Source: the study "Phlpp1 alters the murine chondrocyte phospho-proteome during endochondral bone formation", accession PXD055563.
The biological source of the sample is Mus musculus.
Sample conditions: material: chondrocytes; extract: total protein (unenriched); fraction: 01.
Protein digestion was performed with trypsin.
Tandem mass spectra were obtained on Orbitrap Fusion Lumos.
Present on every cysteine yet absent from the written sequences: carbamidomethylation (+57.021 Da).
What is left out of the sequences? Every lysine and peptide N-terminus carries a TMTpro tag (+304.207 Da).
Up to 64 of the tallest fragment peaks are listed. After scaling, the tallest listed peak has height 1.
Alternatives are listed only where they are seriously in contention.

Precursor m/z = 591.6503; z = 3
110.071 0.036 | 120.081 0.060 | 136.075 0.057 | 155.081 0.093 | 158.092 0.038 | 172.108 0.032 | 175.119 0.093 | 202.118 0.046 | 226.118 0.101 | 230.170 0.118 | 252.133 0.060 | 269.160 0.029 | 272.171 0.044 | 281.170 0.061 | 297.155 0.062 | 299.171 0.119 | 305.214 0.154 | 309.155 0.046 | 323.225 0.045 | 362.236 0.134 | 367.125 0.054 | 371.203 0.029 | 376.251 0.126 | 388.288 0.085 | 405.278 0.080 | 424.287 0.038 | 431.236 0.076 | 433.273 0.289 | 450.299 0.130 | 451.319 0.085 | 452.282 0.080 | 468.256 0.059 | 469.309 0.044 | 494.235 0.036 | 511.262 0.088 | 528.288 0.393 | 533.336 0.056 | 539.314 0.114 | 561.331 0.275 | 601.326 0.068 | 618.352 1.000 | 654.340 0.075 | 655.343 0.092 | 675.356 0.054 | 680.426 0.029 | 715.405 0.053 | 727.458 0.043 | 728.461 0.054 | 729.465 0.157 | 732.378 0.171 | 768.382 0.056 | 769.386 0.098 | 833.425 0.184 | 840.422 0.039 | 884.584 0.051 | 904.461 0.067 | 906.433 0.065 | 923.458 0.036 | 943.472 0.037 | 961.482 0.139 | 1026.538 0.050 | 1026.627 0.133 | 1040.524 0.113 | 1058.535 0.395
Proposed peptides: {"GAQGPPGATGFPGAAGR": 0.99}
Mods: only the fixed ones
Calculated monoisotopic mass: 1771.9290 Da
Matched intensity: 64%
Protein: Collagen alpha-1(II) chain (Col2a1, P28481)
Taxon: Mus musculus
Precursor neutral mass: 1771.929 Da
Order not fixed by the main ion series: G13-G16
Annotation: 120.08 immonium F; 155.08 int GP; 158.09 y1-NH3+; 175.12 y1+; 226.12 int PGA; 252.13 int GPP; 297.16 int PGAA; 305.21 whole tag; 309.16 int GPPG; 362.24 b1+; 405.28 a2+; 431.24 y5+; 433.27 b2+; 511.26 y6-NH3+; 528.29 y6+; 533.34 a3+; 561.33 b3+; 601.33 b4-NH3+; 618.35 b4+; 675.36 y7+; 715.41 b5+; 732.38 y8+; 833.43 y9+; 904.46 y10+; 943.47 y11-H2O+; 961.48 y11+; 1040.52 y12-H2O+; 1058.54 y12+